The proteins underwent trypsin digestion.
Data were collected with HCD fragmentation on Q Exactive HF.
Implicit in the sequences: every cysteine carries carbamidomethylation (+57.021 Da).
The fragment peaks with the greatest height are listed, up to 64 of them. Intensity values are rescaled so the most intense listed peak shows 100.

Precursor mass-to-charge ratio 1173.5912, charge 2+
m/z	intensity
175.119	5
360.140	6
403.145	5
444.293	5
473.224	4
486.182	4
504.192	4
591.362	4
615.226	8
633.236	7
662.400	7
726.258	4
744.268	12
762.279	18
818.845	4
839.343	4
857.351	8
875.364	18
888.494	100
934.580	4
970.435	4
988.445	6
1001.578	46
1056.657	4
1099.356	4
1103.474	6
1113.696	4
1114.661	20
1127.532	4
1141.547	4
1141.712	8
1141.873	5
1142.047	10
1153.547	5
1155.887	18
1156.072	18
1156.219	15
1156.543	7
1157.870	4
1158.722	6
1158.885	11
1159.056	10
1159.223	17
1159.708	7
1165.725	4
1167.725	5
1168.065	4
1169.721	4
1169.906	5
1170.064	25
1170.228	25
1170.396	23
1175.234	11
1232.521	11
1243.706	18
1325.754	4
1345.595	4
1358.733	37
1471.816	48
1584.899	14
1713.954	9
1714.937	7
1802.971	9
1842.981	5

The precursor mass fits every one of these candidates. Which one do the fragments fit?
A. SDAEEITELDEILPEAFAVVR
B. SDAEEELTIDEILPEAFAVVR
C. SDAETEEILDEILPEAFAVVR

SDAETEEILDEILPEAFAVVR, listed as C.

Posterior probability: 99%
Peak annotations:
- y(8)+, 888.49
- y(13)+, 1471.82
- y(9)+, 1001.58
- y(12)+, 1358.73
- y(10)+, 1114.66
- b(8)+, 875.36
- b(7)+, 762.28
- y(11)+, 1243.71
- y(14)+, 1584.90
- b(7)-H2O+, 744.27
- b(11)+, 1232.52
- y(15)+, 1713.95
- b(6)-H2O+, 615.23
- b(8)-H2O+, 857.35
- y(6)+, 662.40
- b(6)+, 633.24
- int ETE, 360.14
- b(9)+, 988.45
- b(10)+, 1103.47
- y(1)+, 175.12
- y(16)+, 1842.98
- b(4)+, 403.15
- y(4)+, 444.29
- b(9)-H2O+, 970.44
- b(12)+, 1345.60
- y(5)+, 591.36
- b(5)+, 504.19
- int TEEI, 473.22
- b(5)-H2O+, 486.18